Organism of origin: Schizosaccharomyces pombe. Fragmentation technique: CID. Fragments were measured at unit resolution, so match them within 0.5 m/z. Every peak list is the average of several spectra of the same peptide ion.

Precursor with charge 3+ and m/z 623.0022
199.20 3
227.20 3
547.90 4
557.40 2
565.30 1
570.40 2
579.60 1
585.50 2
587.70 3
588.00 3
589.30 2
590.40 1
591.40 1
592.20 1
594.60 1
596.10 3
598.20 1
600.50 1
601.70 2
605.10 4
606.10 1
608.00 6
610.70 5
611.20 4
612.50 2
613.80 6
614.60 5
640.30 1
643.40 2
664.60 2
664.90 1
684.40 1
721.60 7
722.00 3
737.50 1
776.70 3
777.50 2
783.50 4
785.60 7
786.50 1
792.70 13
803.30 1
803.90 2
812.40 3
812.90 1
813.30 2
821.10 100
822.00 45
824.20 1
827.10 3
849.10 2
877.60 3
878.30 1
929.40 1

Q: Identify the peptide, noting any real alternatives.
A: LIAQNLSQSEVASHIEK [0.99]

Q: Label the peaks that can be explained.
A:
199.20 a2
227.20 b2
608.00 y11^2+
721.60 y13^2+
783.50 y7
785.60 y14^2+
821.10 y15^2+
877.60 y16^2+

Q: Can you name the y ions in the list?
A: y7, y11, y13, y14, y15 and y16.

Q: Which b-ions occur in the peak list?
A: b2.

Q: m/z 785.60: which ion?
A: Ion y14^2+ is the peak at m/z 785.60: the last 14 residues (QNLSQSEVASHIEK), charge 2+.

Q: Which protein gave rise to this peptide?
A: Uncharacterized protein PB7E8.02 (SPBPB7E8.02, Q9C0V4), residues 600 to 616.